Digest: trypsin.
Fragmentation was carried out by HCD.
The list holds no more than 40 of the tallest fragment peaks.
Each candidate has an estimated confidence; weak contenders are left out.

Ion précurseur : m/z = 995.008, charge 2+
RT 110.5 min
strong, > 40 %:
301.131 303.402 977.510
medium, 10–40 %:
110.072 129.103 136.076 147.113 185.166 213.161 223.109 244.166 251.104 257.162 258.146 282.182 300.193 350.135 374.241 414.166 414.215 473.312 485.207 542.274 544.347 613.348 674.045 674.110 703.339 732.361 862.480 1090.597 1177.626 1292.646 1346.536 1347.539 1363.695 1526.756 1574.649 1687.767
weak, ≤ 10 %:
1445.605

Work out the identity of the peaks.
129.103  y1-H2O
136.076  imm. Y
147.113  y1
185.166  a2
213.161  b2
223.109  int SY-CO
251.104  int SY
257.162  y2-H2O
258.146  y2-NH3
282.182  b3-H2O
300.193  b3
350.135  int YAD
374.241  y3
414.166  int SYY
473.312  y4
485.207  int SYYA
544.347  y5
862.480  y8
977.510  y9
1090.597  y10
1177.626  y11
1292.646  y12
1363.695  y13
1526.756  y14

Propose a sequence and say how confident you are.
  IVSYYADSIN[Deamidated]GFNAVVQK (almost certain)